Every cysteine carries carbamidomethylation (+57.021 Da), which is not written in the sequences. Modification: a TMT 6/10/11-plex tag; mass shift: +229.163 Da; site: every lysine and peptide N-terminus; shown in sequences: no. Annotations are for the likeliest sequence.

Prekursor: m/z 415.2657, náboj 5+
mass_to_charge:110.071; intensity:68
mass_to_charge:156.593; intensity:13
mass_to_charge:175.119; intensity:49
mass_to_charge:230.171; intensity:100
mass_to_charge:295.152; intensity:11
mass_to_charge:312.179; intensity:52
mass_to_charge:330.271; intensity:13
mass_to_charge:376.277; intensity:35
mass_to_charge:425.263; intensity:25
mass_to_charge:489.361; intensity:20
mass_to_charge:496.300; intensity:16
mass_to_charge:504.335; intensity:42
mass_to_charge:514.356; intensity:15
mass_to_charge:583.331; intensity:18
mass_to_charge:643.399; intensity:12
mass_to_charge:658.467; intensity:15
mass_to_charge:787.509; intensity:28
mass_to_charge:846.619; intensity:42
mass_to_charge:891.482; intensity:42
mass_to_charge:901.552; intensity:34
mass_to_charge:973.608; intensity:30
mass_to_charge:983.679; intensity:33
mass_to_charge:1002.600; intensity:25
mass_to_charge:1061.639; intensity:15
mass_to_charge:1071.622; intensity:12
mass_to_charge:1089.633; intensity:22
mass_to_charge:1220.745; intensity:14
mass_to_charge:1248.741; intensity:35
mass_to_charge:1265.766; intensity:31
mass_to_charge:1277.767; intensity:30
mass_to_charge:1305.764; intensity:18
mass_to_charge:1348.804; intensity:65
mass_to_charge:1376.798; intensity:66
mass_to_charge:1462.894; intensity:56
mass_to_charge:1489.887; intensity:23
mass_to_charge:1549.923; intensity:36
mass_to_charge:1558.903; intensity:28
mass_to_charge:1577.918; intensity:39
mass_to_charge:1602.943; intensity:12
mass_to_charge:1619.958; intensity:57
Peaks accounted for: 376.277 y1 +K, 489.361 y2 +I, 846.619 y3 +K, 983.679 y4 +H, 643.399 y7 2+ +NTS, 658.467 b2 +AK, 787.509 b3 +E, 901.552 b4 +N, 1002.600 b5 +T, 1089.633 b6 +S, 1071.622 b6-H2O, 1061.639 a6, 110.071 immonium H, 230.171 intact tag
Best match: AKENTSHKIK (very strong)
PTMs: only the fixed ones | Chemical formula: C81[13C]16H166N20[15N]4O24 | Theoretical neutral mass: 2071.2925 Da | Error: -0.2 ppm | Intensity explained: 35% | Organism: Homo sapiens | Precursor neutral mass: 2071.292 Da | Order taken from the database: A1-K2

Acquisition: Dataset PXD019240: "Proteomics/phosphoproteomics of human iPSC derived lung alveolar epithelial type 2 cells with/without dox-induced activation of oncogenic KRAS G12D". The sample was sourced from Homo sapiens. Sample conditions: strain: iPSC line with NKX2-1 GFP and SFTPC tdTomato reporters; material: iPSC-derived alveolar epithelial type 2 cells; genotype: doxycycline-inducible KRAS G12D in AAVS1; extract: whole proteome; tmt mix: doxycycline vs vehicle. Protease for the digest: trypsin. The measurements were made on Q Exactive HF-X. Fragment m/z values are singly charged equivalents where a charge could be assigned, and as recorded otherwise.